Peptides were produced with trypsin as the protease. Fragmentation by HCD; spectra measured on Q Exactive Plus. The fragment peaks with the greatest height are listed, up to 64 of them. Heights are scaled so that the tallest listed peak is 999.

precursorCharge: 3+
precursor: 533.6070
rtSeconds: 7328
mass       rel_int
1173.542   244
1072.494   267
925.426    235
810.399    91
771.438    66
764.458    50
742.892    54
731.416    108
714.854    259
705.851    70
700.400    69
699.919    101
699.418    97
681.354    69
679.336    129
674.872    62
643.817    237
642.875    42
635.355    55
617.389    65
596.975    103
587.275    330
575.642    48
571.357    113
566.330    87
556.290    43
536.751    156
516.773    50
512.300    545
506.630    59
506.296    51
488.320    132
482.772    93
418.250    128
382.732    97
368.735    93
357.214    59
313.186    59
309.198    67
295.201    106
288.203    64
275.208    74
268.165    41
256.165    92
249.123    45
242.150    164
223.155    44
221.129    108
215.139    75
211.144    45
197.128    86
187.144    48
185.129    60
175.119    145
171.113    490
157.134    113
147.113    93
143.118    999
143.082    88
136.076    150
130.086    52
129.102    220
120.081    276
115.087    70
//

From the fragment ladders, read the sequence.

At charge 3+, a precursor m/z of 533.6070 gives a neutral mass of 1597.799 Da.

Beginning at water plus a proton (19.018), read the y ions from the C-terminus:
y1 147.113: +128.095 = K
y2 275.208: +128.095 = K
y4 566.330: +291.122 = a gap that may be Q + Y (this step gives no order)
y5 681.354: +115.024 = D
y6 810.399: +129.045 = E
y7 925.426: +115.027 = D
y8 1072.494: +147.068 = F
y9 1173.542: +101.048 = T
Intact peptide (MH+) less the final y ion: 425.26 = residues left unassigned

b ladder, starting at 1.007 for a proton, read from the N-terminus:
b2 171.113: +170.106 = a gap that may be A + V, or G + L/I (this step gives no order)
b3 242.150: +71.037 = A
b4 313.186: +71.036 = A

Across the two ladders, b 313.186 to the complement of y 1173.542: 113.09 = L/I

That gives <170.106>AALTFDED<291.122>KK; these steps do not settle the rest. Each L may be isoleucine.

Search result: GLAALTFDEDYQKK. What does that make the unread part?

170.106 = GL (calculated 170.106)
291.122 = YQ (calculated 291.122)
Peptide mass: 1597.799 Da (calculated).

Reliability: secure, 99%
Explained peaks: 115.09 (int(AA-CO)), 120.08 (immonium F), 129.10 (y1-H2O), 130.09 (y1-NH3), 136.08 (immonium Y), 143.08 (int(AA)), 143.12 (a2), 147.11 (y1), 157.13 (int(LA-CO)), 171.11 (b2), 185.13 (int(LA)), 187.14 (int(LT-CO)), 197.13 (int(LT-H2O)), 215.14 (int(LT)), 221.13 (int(TF-CO)), 242.15 (b3), 249.12 (int(TF)), 256.17 (int(LAA)), 275.21 (y2), 313.19 (b4), 357.21 (int(AALT)), 536.75 (y8^2+), 566.33 (y4), 587.28 (y9^2+), 643.82 (y10^2+), 679.34 (y11^2+), 681.35 (y5), 705.85 (y12-H2O^2+), 714.85 (y12^2+), 810.40 (y6), 925.43 (y7), 1072.49 (y8), 1173.54 (y9)